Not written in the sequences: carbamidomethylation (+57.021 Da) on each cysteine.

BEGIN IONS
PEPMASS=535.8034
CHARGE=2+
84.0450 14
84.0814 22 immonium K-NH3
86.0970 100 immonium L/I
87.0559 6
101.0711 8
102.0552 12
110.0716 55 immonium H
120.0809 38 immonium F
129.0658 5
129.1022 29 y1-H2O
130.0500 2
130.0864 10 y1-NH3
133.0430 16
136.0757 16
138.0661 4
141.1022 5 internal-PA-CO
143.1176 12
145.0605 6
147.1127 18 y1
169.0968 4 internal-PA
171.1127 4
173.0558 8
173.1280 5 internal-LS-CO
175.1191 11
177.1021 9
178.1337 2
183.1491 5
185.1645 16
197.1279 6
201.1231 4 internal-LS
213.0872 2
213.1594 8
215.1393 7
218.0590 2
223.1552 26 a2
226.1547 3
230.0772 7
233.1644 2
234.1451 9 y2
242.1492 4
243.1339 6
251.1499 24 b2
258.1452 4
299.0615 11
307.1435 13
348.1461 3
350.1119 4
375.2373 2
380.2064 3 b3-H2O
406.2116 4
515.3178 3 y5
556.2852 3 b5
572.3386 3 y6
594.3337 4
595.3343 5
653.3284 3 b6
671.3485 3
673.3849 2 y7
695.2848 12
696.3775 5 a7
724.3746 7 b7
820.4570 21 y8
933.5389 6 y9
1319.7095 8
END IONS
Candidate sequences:
#1 HLFTGPALSK: secure
Precursor error: +0.2 ppm
Explained intensity: 60%
Source protein: Fumarylacetoacetase (Fah, P35505)
Protein positions: 48-57
Observed mass: 1069.592 Da
Residues the ladder does not order: none

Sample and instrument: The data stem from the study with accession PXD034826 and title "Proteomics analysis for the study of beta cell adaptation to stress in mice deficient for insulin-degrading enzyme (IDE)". The specimen is from Mus musculus. Sample conditions: strain: NOD; material: pancreatic islets. Protein cleavage by trypsin. Instrument for these spectra: timsTOF. Fragments with a clear isotope pattern were recalculated as singly charged ions.